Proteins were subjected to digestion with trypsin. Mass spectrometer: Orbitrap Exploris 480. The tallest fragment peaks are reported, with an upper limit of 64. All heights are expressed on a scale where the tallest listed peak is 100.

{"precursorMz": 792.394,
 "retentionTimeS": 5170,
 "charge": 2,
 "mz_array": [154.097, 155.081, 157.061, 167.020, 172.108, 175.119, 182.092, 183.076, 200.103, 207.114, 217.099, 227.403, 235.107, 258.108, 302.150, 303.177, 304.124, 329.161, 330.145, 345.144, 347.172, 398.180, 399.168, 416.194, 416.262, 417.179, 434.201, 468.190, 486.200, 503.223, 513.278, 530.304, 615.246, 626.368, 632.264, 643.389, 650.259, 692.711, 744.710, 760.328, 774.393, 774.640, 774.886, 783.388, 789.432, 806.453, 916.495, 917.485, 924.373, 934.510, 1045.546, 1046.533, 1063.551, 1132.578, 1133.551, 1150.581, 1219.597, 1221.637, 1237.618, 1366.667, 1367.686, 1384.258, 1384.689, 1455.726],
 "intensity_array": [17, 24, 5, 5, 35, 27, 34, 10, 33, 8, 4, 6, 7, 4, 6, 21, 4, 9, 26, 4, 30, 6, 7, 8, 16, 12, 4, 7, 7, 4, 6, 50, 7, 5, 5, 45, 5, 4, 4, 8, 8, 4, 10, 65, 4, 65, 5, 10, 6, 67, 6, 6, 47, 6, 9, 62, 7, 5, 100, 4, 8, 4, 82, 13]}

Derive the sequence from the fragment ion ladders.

The precursor ion (m/z 792.394, charge 2+) has a neutral mass of 1582.773 Da.

y ions in order from the C-terminus, measured from water plus a proton (19.018):
y1 175.119: +156.101 = R
y2 303.177: +128.058 = Q
y3 416.262: +113.085 = L/I
y4 530.304: +114.042 = N
y5 643.389: +113.085 = L/I
y6 806.453: +163.064 = Y
y7 934.510: +128.057 = Q
y8 1063.551: +129.041 = E
y9 1150.581: +87.030 = S
y10 1237.618: +87.037 = S
y11 1384.689: +147.071 = F
y12 1455.726: +71.037 = A
The whole peptide (MH+) lies 128.05 above the last y ion, matching Q

b ladder, starting at 1.007 for a proton, read from the N-terminus:
b2 200.103: +199.096 = possibly A + Q (order not shown)
b3 347.172: +147.069 = F
b4 434.201: +87.029 = S

The matching peptide is QAFSSEQYLNLQR; 1582.774 Da is its calculated mass. The ladders do not distinguish L from I.

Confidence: confident
Fragment assignments: {"1237.618": "y10", "1384.689": "y11", "934.510": "y7", "806.453": "y6", "783.388": "precursor-18^2", "1150.581": "y9", "530.304": "y4", "1063.551": "y8", "643.389": "y5", "172.108": "a2", "182.092": "b2-18", "200.103": "b2", "347.172": "b3", "175.119": "y1", "330.145": "b3-17", "303.177": "y2", "416.262": "y3", "1455.726": "y12", "417.179": "b4-17", "917.485": "y7-17", "183.076": "b2-17", "1133.551": "y9-17", "329.161": "b3-18", "416.194": "b4-18", "207.114": "internal-FS-28", "760.328": "b7-18", "1219.597": "y10-18", "235.107": "internal-FS", "1046.533": "y8-17", "513.278": "y4-17", "924.373": "b8-17", "1132.578": "y9-18", "1045.546": "y8-18", "632.264": "b6-18", "626.368": "y5-17", "503.223": "b5-18", "217.099": "internal-FS-18", "789.432": "y6-17", "1366.667": "y11-18", "258.108": "internal-EQ", "434.201": "b4"}